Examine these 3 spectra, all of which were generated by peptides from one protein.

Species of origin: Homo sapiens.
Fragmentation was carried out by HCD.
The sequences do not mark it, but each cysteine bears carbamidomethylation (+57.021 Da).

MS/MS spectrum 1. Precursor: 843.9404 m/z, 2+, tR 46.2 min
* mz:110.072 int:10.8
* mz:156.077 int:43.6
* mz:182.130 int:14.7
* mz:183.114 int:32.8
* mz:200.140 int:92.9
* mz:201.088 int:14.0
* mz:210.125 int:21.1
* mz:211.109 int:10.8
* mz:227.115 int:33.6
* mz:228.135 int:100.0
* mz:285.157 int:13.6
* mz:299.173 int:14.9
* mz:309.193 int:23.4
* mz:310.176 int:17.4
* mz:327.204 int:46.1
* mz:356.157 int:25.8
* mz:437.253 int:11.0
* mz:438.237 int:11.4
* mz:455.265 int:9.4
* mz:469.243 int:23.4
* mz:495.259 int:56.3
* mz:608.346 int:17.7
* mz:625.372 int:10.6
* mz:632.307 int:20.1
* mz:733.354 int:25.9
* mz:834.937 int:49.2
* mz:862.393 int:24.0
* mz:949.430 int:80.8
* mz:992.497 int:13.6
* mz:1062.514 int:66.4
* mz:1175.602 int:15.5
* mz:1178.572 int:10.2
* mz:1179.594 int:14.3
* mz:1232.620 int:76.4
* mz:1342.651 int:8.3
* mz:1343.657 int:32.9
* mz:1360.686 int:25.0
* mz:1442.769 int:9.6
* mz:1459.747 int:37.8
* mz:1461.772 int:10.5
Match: QVVQGLLSETYLEAH
P(correct): 99%
Fragment ions:
mz,ion
156.077,y1
227.115,y2
356.157,y3
469.243,y4
632.307,y5
733.354,y6
862.393,y7
949.430,y8
1062.514,y9
1175.602,y10
1232.620,y11
1360.686,y12
1459.747,y13
228.135,b2
327.204,b3
455.265,b4
625.372,b6
1343.657,y12-NH3
210.125,b2-H2O
211.109,b2-NH3
309.193,b3-H2O
310.176,b3-NH3
437.253,b4-H2O
438.237,b4-NH3
495.259,b5-NH3
608.346,b6-NH3
1442.769,b13-H2O
200.140,a2
834.937,parent-H2O^2
201.088,internal EA
285.157,internal VQG
299.173,internal QGL
110.072,imm(H)

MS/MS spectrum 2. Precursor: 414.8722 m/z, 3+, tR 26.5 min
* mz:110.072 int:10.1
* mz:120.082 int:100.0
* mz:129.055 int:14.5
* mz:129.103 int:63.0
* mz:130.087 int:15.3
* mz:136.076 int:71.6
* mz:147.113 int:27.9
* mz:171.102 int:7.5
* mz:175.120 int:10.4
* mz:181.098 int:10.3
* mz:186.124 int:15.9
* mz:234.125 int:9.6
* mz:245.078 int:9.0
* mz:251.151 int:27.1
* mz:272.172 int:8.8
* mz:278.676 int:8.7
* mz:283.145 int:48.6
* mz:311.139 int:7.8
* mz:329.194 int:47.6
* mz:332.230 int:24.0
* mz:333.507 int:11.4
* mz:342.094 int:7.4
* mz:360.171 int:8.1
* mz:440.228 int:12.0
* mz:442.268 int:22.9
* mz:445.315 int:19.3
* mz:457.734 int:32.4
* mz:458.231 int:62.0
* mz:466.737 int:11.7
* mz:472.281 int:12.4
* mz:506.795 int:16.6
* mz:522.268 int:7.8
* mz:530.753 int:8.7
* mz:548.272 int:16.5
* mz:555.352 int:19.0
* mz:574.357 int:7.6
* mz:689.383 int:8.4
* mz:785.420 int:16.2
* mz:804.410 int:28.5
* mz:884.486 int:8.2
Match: FYQDDELGKK
P(correct): 99%
Fragment ions:
mz,ion
147.113,y1
332.230,y3
445.315,y4
574.357,y5
689.383,y6
804.410,y7
466.737,y8^2
548.272,y9^2
311.139,b2
129.103,y1-H2O
130.087,y1-NH3
278.676,y5-H2O^2
457.734,y8-H2O^2
283.145,a2
186.124,internal GK
245.078,internal DE
120.082,imm(F)
136.076,imm(Y)

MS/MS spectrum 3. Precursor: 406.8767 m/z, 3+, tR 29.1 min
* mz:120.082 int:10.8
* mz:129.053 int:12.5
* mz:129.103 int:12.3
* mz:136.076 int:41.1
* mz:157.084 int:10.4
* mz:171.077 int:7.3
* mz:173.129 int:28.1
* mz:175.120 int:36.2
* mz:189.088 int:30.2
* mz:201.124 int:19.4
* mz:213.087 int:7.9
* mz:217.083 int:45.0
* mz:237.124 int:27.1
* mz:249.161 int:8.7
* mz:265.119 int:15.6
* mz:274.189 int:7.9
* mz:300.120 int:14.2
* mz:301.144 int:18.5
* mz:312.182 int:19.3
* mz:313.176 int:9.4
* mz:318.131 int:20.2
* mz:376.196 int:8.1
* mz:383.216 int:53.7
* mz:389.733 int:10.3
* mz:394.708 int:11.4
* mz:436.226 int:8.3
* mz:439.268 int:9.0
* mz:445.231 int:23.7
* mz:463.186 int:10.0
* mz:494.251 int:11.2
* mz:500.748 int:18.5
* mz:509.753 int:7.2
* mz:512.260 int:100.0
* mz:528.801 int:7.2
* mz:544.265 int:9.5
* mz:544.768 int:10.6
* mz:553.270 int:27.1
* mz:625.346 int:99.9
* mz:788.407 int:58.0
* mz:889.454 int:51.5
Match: LSETYLEAHR
P(correct): 99%
Fragment ions:
mz,ion
175.120,y1
312.182,y2
383.216,y3
512.260,y4
625.346,y5
313.176,y5^2
788.407,y6
394.708,y6^2
889.454,y7
445.231,y7^2
509.753,y8^2
553.270,y9^2
201.124,b2
494.251,y4-H2O
436.226,y7-H2O^2
500.748,y8-H2O^2
544.265,y9-H2O^2
173.129,a2
189.088,internal SE-CO
217.083,internal SE
237.124,internal TY-CO
265.119,internal TY
300.120,internal SET-H2O
318.131,internal SET
136.076,imm(Y)
544.768,y9-H2O^2 isotope

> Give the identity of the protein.
DNA replication licensing factor MCM7 (MCM7, P33993).

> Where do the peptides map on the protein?
FYQDDELGKK (20-29), QVVQGLLSETYLEAH (287-301), LSETYLEAHR (293-302).

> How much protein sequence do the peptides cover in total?
Coverage: 26 of 719 residues, 4%.